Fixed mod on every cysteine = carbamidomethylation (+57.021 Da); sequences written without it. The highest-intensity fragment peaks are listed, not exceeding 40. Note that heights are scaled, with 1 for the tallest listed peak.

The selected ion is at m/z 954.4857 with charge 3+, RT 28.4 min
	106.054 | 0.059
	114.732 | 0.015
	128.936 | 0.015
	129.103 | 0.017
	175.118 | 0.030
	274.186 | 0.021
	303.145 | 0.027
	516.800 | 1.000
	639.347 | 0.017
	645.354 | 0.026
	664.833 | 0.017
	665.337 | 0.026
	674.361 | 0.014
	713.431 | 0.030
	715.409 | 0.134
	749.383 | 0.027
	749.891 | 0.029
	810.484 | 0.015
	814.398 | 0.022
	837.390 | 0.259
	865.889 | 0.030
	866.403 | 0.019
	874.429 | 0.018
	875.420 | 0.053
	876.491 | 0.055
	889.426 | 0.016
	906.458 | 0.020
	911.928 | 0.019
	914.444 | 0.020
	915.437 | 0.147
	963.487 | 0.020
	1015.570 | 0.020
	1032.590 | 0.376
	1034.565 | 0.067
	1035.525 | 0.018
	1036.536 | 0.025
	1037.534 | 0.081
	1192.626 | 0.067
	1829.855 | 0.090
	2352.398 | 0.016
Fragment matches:
* 175.118 = y1
* 1032.590 = y8
* 516.800 = y8^2+
* 1192.626 = y9
* 1829.855 = b14
* 915.437 = b14^2+
* 1015.570 = y8-NH3
Call: KESCITYHLLYFNCALRWFALR, weak, 60%; alternatively other, weak, 40%
Neutral mass: 2860.435 Da

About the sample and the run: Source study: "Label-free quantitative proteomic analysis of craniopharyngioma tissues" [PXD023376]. The sample derives from Homo sapiens. The sample: material: tumor tissue; clinical group: adamantinomatous craniopharyngioma. The proteins had been digested by trypsin. How were the spectra acquired? On Q Exactive Plus, using HCD.